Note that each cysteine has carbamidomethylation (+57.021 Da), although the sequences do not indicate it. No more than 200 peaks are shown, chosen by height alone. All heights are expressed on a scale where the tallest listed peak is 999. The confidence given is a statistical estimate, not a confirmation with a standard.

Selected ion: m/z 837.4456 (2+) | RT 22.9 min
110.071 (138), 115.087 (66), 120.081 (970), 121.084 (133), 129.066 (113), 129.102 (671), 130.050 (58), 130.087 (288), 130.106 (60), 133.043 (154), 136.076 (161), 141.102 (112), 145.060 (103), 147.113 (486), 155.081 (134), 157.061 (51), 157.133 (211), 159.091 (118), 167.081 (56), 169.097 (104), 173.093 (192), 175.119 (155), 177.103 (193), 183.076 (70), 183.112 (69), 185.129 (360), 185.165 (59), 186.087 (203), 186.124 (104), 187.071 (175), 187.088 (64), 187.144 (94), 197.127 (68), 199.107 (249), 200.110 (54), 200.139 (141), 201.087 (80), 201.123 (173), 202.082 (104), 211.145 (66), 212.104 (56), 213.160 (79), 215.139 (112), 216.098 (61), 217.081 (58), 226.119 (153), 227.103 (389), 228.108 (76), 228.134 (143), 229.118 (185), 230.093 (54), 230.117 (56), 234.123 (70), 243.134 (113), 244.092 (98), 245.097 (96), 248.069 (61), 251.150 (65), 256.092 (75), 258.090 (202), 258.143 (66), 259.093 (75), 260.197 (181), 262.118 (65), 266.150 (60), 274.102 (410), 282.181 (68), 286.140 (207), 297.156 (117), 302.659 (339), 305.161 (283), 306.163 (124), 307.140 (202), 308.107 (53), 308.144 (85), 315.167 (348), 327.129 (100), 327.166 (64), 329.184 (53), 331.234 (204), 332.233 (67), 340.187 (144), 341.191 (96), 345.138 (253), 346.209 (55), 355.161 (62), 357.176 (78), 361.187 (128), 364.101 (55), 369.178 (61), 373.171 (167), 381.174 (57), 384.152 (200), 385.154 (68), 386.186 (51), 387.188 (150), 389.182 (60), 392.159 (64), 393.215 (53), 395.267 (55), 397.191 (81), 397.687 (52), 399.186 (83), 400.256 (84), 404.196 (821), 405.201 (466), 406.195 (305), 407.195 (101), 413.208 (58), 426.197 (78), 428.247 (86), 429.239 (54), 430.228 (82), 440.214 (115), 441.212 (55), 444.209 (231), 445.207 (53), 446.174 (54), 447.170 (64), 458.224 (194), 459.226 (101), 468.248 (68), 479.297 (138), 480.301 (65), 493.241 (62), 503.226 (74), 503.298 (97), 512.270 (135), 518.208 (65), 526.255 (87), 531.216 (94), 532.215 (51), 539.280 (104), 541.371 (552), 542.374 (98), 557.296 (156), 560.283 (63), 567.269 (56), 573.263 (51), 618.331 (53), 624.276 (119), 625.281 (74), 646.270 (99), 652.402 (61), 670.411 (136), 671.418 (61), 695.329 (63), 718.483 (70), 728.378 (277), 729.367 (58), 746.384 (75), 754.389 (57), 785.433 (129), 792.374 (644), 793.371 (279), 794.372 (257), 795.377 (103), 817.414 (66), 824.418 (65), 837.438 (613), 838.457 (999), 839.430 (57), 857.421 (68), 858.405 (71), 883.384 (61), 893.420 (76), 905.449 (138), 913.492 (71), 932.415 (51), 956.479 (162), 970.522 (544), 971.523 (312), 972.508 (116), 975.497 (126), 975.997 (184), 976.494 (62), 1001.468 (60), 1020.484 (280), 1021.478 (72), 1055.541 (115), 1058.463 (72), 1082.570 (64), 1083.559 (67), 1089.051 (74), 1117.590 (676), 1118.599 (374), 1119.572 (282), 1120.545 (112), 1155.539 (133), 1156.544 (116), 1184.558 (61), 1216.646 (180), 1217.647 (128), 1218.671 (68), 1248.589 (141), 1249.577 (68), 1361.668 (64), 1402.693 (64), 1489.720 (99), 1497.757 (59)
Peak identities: 120.081 [imm. F], 121.084 [imm. F isotope], 129.102 [y1-H2O], 130.087 [y1-NH3], 130.106 [y1-H2O isotope], 147.113 [y1], 157.133 [a2], 185.129 [b2], 216.098 [ASG internal], 256.092 [SGE-H2O internal], 260.197 [y2], 274.102 [SGE internal], 282.181 [PIA internal], 286.140 [GEV internal], 329.184 [b4], 331.234 [y3], 340.187 [Q[+0.9840]PI internal], 345.138 [ASGE internal], 373.171 [SGEV internal], 395.267 [PIAL internal], 430.228 [a5], 440.214 [b5-H2O], 458.224 [b5], 459.226 [b5 isotope], 539.280 [b6-H2O], 541.371 [y5], 542.374 [y5 isotope], 557.296 [b6], 670.411 [y6], 671.418 [y6 isotope], 785.433 [y7], 837.438 [precursor++], 913.492 [y8], 970.522 [y9], 971.523 [y9 isotope], 1117.590 [y10], 1118.599 [y10 isotope], 1216.646 [y11], 1217.647 [y11 isotope]
Proposed sequence: LASGEVFGQDQ[+0.9840]PIALK
Probability correct: 0.99
Elemental formula: C75H120N18O25
Theoretical neutral mass: 1672.8672 Da
Cleavages seen: 12 of 15
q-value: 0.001
Neutral mass: 1672.877 Da
Residues the ladder does not order: L1-A2, S3-G4, P12-I13

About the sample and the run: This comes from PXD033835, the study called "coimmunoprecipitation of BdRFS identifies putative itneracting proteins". The specimen is from Brachypodium distachyon. Co-IP eluates run briefly on 12.5% SDS-PAGE, excised as single band, reduced, alkylated, in-gel trypsin digested; nanoLC on C18 PepMap 25 cm, 30 min gradient; Q Exactive HF-X top-15 DDA with HCD. Experimental condition: material: leaf; health: healthy; extract: co-immunoprecipitation eluate, in-gel trypsin digest. Cleavage enzyme: trypsin. The spectra were recorded with HCD fragmentation.